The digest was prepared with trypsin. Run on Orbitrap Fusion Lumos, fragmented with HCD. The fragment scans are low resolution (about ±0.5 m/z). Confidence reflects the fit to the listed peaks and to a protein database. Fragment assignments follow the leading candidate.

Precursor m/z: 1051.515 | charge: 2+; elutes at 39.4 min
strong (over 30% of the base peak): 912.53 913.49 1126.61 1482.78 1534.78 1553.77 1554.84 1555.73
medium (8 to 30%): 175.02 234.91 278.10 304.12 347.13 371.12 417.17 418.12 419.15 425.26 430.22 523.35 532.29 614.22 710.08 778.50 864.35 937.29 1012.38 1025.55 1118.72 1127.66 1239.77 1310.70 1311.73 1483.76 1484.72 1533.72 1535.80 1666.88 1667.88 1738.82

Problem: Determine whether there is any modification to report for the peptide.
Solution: No.

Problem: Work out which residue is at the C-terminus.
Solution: R, that is, arginine.

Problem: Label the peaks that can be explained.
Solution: y1 = 175.02; b2 = 278.10; b3-18 = 347.13; b4-18 = 418.12; y4 = 523.35; b5-17 = 532.29; y7 = 912.53; y7 iso1 = 913.49; y8 = 1025.55; y9 = 1126.61; y9 iso1 = 1127.66; y10 = 1239.77; y11 = 1310.70; y13 = 1482.78; y13 iso1 = 1483.76; y14 = 1553.77; y15 = 1666.88; y15 iso1 = 1667.88

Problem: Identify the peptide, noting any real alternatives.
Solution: NYSAIAGDAITIPEYFSNR
Posterior probability: 99%

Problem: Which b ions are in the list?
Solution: b2.

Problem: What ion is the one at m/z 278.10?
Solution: That's b2 at m/z 278.10, in other words the first 2 residues (NY), charge 1+.